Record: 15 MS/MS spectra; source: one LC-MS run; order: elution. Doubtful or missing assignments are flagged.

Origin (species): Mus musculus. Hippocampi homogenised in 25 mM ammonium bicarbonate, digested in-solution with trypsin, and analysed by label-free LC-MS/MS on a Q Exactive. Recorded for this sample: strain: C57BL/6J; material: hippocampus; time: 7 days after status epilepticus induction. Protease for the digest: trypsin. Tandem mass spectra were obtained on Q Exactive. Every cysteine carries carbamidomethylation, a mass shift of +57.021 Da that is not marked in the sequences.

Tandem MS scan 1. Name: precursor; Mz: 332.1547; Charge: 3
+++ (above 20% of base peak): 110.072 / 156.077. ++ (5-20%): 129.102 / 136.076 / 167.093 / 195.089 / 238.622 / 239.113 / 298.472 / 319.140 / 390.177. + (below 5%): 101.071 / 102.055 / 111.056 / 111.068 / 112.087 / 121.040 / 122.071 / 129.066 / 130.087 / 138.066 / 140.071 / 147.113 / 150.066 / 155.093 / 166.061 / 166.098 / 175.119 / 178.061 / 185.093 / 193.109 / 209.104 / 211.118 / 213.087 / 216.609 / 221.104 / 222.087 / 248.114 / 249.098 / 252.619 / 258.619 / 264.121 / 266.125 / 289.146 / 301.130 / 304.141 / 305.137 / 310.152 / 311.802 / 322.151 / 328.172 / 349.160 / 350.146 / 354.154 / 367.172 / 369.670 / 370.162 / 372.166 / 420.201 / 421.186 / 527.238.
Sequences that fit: unknown

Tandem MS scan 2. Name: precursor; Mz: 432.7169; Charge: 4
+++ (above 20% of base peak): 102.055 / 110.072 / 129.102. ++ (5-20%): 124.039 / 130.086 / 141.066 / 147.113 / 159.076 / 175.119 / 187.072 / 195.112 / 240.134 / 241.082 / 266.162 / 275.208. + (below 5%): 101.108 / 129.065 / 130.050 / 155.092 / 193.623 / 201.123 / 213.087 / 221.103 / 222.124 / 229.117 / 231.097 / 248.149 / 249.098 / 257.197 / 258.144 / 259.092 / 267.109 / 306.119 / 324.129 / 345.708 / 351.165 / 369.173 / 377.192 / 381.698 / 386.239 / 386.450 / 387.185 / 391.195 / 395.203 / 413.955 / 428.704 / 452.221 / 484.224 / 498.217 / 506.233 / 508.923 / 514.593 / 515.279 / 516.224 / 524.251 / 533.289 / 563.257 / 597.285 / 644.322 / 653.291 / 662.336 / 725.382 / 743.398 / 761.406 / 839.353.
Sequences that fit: none found

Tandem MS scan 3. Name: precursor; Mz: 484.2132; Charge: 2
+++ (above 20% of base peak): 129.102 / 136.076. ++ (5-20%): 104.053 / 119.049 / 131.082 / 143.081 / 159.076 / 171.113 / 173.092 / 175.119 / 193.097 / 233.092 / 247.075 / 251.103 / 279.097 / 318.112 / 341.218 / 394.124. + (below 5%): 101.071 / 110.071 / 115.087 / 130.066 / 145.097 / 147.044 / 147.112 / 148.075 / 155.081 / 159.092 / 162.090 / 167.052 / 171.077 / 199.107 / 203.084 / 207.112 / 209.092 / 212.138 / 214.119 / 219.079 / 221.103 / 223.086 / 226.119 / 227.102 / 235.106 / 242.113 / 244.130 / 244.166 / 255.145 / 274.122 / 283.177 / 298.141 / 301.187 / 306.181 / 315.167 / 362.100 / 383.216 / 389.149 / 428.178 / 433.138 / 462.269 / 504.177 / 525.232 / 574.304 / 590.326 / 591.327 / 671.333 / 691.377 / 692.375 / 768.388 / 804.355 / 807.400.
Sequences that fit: unknown

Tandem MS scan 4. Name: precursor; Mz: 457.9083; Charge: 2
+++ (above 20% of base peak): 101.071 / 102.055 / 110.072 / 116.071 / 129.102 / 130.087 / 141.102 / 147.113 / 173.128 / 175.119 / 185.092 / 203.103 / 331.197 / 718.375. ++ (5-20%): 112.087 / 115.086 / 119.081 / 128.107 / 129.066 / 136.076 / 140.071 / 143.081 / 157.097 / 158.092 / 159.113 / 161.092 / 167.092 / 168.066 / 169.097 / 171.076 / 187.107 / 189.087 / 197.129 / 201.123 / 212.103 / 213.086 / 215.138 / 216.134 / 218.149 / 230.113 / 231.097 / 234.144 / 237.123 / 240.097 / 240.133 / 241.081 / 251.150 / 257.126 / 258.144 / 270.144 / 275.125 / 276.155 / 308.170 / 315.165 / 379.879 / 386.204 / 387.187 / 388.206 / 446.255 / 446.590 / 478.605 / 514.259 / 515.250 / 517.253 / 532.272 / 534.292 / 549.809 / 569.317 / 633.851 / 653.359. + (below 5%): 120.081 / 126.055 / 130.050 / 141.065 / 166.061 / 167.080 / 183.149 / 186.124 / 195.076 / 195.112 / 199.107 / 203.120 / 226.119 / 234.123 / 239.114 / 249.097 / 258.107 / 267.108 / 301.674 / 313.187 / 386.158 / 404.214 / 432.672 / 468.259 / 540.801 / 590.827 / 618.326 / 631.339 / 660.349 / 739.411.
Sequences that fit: unknown

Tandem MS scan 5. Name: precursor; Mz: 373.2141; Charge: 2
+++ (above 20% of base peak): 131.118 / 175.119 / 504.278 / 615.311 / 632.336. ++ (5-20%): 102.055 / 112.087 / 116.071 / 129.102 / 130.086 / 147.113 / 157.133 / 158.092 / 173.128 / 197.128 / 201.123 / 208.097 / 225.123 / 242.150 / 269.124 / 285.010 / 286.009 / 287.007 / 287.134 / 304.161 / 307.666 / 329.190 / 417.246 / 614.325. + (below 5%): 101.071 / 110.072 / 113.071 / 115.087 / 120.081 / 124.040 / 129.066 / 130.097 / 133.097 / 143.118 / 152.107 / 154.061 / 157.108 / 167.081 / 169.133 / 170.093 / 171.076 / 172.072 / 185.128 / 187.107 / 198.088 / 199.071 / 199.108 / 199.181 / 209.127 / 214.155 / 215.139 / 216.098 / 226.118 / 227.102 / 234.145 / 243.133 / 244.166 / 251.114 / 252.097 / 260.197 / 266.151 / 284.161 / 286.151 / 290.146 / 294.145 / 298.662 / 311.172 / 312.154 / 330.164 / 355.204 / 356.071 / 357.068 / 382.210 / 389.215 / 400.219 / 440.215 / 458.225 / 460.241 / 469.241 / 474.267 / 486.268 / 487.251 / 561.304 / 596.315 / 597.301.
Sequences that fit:
  LASGELR, strong
Assigned peaks: 102.055 (E immonium), 112.087 (R-NH3 immonium), 157.108 (y(1)-H2O), 157.133 (a(2)), 158.092 (y(1)-NH3), 175.119 (y(1)), 185.128 (b(2)), 198.088 (internal ASG-H2O), 216.098 (internal ASG), 244.166 (a(3)), 307.666 (y(6)-H2O 2+), 311.172 (b(4)-H2O), 400.219 (y(3)-NH3), 417.246 (y(3)), 440.215 (b(5)-H2O), 458.225 (b(5)), 474.267 (y(4)), 561.304 (y(5)), 614.325 (y(6)-H2O), 615.311 (y(6)-NH3), 632.336 (y(6))

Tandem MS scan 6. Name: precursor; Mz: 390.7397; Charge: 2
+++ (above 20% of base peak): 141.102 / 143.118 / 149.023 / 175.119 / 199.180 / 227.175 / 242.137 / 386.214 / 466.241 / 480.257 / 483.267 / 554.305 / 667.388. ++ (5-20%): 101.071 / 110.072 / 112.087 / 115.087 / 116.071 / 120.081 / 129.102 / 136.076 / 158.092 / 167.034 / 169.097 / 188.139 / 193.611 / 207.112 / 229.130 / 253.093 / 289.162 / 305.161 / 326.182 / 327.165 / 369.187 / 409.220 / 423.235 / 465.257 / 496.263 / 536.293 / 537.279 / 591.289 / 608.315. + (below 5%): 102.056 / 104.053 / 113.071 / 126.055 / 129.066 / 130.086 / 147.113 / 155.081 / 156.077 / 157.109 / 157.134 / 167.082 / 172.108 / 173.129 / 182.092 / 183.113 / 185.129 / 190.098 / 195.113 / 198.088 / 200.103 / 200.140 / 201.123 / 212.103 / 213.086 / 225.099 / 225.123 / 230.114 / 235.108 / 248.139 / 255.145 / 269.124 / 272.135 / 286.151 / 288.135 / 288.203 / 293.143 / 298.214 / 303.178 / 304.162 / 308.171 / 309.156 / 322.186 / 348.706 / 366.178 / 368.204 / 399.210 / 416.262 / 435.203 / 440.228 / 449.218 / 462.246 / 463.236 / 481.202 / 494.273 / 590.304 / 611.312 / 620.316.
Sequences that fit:
  ILAPPGGR, very strong
Assigned peaks: 112.087 (R-NH3 immonium), 141.102 (internal AP-CO), 155.081 (internal PG), 157.109 (y(1)-H2O), 157.134 (internal LA-CO), 158.092 (y(1)-NH3), 169.097 (internal AP), 175.119 (y(1)), 185.129 (internal LA), 193.611 (y(4) 2+), 195.113 (internal PP), 199.180 (a(2)), 212.103 (internal PGG), 227.175 (b(2)), 242.137 (y(5) 2+), 272.135 (y(3)-NH3), 289.162 (y(3)), 298.214 (b(3)), 309.156 (internal PPGG), 368.204 (y(4)-H2O), 369.187 (y(4)-NH3), 386.214 (y(4)), 466.241 (y(5)-NH3), 483.267 (y(5)), 537.279 (y(6)-NH3), 554.305 (y(6)), 667.388 (y(7))

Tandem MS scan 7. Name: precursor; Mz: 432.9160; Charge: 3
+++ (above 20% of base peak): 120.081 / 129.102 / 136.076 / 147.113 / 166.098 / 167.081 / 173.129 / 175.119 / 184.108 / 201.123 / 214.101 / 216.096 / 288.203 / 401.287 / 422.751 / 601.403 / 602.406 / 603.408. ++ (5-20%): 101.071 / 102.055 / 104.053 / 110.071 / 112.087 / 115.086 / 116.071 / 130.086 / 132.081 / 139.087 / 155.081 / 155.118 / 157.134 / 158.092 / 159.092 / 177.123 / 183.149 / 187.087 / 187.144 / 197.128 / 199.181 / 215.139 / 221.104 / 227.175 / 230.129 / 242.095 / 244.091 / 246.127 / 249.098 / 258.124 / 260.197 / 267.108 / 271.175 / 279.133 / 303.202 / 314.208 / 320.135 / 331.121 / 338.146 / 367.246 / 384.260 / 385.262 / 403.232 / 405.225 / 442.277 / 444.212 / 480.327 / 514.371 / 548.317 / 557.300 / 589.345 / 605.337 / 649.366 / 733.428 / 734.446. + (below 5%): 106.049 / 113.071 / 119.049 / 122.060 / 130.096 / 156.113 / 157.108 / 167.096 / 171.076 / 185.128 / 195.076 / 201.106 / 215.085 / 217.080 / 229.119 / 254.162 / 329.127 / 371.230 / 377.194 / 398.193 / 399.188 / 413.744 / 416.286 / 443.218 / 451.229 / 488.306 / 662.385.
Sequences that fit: unassigned

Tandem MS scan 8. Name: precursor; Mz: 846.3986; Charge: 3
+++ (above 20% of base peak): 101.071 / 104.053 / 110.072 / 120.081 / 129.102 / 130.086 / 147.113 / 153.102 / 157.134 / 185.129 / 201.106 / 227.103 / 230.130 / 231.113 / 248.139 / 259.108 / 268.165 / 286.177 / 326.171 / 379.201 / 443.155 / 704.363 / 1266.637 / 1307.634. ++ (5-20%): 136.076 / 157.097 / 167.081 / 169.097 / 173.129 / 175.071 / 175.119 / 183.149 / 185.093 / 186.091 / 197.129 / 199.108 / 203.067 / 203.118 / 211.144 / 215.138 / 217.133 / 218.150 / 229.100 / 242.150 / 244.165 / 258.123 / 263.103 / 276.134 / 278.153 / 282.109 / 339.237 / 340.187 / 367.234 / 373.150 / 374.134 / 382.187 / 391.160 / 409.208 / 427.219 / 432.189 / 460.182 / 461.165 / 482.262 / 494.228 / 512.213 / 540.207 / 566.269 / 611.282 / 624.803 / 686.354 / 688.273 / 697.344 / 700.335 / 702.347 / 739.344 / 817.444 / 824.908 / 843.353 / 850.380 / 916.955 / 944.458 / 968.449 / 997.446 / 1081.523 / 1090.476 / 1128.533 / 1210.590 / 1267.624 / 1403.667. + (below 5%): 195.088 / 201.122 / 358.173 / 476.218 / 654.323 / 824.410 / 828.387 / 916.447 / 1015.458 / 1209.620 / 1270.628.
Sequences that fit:
  QFDSPMPSPFHGGSFTLPLDTMK, very strong
Assigned peaks: 101.071 (a(1)), 104.053 (M immonium), 110.072 (H immonium), 120.081 (F immonium), 129.102 (y(1)-H2O), 130.086 (y(1)-NH3), 147.113 (y(1)), 248.139 (a(2)), 258.123 (b(2)-H2O), 259.108 (b(2)-NH3), 276.134 (b(2)), 278.153 (y(2)), 326.171 (internal PLD), 373.150 (b(3)-H2O), 374.134 (b(3)-NH3), 379.201 (y(3)), 382.187 (internal PFH), 391.160 (b(3)), 427.219 (internal PLDT), 460.182 (b(4)-H2O), 461.165 (b(4)-NH3), 476.218 (y(4)-H2O), 494.228 (y(4)), 566.269 (internal PSPFH), 686.354 (y(6)-H2O), 688.273 (b(6)-H2O), 702.347 (y(13) 2+), 704.363 (y(6)), 817.444 (y(7)), 824.410 (y(15) 2+), 916.447 (y(17) 2+), 1209.620 (y(11)), 1266.637 (y(12))
Likely co-fragmented peptide: ALTVPELTQQMFDAK/2 at m/z 846.44, with 185.129 (b(2)), 218.150 (y(2)), 286.177 (b(3)), 611.282 (y(5)), 739.344 (y(6)), 968.449 (y(8)), 1307.634 (y(11))

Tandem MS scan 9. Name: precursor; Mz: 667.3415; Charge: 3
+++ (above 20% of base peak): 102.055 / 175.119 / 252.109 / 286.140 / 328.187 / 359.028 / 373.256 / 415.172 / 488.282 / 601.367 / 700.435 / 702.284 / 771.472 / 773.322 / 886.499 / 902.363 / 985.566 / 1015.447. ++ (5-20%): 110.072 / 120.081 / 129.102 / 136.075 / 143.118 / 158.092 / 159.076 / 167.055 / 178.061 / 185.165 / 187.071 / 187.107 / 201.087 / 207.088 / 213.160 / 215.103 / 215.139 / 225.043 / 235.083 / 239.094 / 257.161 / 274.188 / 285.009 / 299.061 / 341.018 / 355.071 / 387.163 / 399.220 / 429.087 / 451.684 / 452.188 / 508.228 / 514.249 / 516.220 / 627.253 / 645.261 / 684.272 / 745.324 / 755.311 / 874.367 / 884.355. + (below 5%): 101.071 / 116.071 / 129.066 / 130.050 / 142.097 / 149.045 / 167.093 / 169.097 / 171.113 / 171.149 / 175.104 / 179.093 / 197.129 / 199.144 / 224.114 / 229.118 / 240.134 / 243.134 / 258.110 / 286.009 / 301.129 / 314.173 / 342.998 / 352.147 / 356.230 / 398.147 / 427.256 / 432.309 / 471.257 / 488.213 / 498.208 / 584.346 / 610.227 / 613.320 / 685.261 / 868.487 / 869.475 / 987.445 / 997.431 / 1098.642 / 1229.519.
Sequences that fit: none found

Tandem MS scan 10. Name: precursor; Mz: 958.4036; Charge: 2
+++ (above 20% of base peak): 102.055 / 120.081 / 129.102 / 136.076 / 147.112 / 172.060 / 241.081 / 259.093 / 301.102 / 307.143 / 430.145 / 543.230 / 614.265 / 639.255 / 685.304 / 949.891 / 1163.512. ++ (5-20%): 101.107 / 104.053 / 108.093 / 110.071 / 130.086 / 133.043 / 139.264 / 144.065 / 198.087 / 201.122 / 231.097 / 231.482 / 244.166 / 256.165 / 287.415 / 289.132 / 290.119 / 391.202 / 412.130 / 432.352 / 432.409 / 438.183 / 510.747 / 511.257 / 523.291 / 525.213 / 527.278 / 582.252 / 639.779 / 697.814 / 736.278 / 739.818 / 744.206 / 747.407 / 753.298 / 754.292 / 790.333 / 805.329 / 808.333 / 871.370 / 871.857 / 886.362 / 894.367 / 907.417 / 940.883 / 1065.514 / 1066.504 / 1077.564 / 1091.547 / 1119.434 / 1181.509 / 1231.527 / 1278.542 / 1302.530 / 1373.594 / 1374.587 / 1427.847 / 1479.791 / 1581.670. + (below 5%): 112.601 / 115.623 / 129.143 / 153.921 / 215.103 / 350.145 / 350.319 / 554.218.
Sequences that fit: no confident match

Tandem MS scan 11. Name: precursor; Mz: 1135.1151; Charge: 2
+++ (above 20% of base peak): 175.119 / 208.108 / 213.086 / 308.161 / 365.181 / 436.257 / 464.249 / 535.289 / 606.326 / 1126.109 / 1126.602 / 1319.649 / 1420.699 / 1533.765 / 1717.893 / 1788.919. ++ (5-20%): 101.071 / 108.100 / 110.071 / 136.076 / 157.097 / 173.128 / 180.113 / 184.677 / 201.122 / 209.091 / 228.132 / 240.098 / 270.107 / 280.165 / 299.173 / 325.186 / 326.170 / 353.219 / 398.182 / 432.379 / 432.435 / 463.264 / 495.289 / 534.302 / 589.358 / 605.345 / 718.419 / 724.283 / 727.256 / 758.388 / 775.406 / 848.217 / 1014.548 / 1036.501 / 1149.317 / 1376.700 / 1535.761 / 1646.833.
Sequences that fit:
  QPVGVAAIITPWNFPSAMITR, strong
Assigned peaks: 101.071 (a(1)), 157.097 (internal VG), 175.119 (y(1)), 208.108 (b(2)-H2O), 209.091 (b(2)-NH3), 228.132 (internal GVA), 308.161 (b(3)-NH3), 325.186 (b(3)), 353.219 (internal PVGV), 365.181 (b(4)-NH3), 398.182 (internal PWN), 463.264 (b(5)-H2O), 464.249 (b(5)-NH3), 495.289 (internal PVGVAA), 534.302 (b(6)-H2O), 535.289 (b(6)-NH3), 605.345 (b(7)-H2O), 606.326 (b(7)-NH3), 718.419 (b(8)-H2O), 758.388 (y(7)-NH3), 775.406 (y(7)), 1036.501 (y(9)), 1126.109 (parent-H2O 2+), 1126.602 (parent-NH3 2+), 1319.649 (y(11)), 1420.699 (y(12)), 1533.765 (y(13)), 1646.833 (y(14)), 1717.893 (y(15)), 1788.919 (y(16))

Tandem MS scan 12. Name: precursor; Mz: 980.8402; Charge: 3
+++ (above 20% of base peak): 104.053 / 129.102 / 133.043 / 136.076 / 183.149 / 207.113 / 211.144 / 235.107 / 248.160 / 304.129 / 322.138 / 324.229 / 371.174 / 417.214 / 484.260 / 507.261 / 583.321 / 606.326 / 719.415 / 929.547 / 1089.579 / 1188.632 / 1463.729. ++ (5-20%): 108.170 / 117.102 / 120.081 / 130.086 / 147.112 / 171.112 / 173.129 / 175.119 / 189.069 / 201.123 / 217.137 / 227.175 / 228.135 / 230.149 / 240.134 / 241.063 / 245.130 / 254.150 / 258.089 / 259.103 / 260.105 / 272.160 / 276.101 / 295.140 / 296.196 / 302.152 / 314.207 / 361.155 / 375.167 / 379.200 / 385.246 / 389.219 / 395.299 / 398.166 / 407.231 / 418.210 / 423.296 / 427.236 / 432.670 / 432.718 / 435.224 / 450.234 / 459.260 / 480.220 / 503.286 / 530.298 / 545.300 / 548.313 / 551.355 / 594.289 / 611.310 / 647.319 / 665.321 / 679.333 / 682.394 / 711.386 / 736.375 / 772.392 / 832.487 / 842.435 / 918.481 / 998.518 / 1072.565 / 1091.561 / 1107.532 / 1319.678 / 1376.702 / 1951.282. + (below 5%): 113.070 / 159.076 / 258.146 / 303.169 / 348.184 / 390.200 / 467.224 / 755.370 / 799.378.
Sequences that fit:
  YASILMGISNGVGTLSGMVCPIIVGAMTK, strong
Assigned peaks: 104.053 (M immonium), 129.102 (y(1)-H2O), 130.086 (y(1)-NH3), 133.043 (C(cam) immonium), 136.076 (Y immonium), 147.112 (y(1)), 159.076 (internal AS), 171.112 (internal GI), 173.129 (internal SI-CO), 183.149 (internal PI-CO), 189.069 (internal MG), 201.123 (internal SI), 207.113 (a(2)), 211.144 (internal PI), 227.175 (internal IL), 228.135 (internal VGA), 230.149 (y(2)-H2O), 235.107 (b(2)), 240.134 (internal GIS-H2O), 245.130 (y(5)-H2O 2+), 248.160 (y(2)), 254.150 (internal ASI-H2O), 258.089 (internal CP), 258.146 (internal GIS), 259.103 (internal SNG), 260.105 (internal VC), 272.160 (internal ASI), 276.101 (internal SGM), 296.196 (internal SIL-H2O), 302.152 (internal LMG), 304.129 (b(3)-H2O), 314.207 (internal SIL), 322.138 (b(3)), 324.229 (internal PII), 361.155 (internal GAMT), 371.174 (internal CPI), 375.167 (internal SGMV), 379.200 (y(3)), 385.246 (internal ASIL), 407.231 (a(4)), 417.214 (b(4)-H2O), 423.296 (internal PIIV), 435.224 (b(4)), 450.234 (y(4)), 484.260 (internal CPII), 507.261 (y(5)), 530.298 (b(5)-H2O), 545.300 (y(10) 2+), 548.313 (b(5)), 551.355 (internal PIIVGA), 606.326 (y(6)), 719.415 (y(7)), 736.375 (b(7)), 832.487 (y(8)), 918.481 (b(9)-H2O), 929.547 (y(9)), 1072.565 (y(10)-NH3), 1089.579 (y(10)), 1107.532 (b(11)), 1188.632 (y(11)), 1319.678 (y(12)), 1376.702 (y(13)), 1463.729 (y(14))

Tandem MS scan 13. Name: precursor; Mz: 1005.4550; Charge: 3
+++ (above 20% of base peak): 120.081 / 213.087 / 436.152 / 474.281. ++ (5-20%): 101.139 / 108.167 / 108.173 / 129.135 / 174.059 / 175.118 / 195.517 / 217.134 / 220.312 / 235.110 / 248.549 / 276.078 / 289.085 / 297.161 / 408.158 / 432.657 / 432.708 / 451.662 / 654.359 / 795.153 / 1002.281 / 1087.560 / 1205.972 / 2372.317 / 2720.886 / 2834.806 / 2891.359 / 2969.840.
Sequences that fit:
  [+42.0106]-MDFLEEPFPDVGTYEDFHTIDWLR, strong
Assigned peaks: 120.081 (F immonium), 174.059 (b(1)), 175.118 (y(1)), 213.087 (internal PD), 289.085 (b(2)), 408.158 (a(3)), 436.152 (b(3)), 474.281 (y(3)), 1087.560 (y(8))

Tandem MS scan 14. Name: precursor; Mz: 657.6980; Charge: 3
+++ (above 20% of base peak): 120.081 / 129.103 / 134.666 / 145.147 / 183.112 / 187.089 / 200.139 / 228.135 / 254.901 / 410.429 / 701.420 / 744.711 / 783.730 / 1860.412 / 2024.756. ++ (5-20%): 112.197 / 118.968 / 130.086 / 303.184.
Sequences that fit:
  NLLSTWDEVVLIAEQLK, weak
Assigned peaks: 129.103 (y(1)-H2O), 130.086 (y(1)-NH3), 200.139 (a(2)), 228.135 (b(2)), 701.420 (y(6))

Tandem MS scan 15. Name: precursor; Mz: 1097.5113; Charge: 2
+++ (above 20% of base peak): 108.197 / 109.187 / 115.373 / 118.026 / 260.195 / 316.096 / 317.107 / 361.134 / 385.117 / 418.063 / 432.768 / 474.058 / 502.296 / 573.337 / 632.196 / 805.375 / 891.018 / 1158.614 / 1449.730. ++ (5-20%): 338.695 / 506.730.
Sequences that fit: no confident match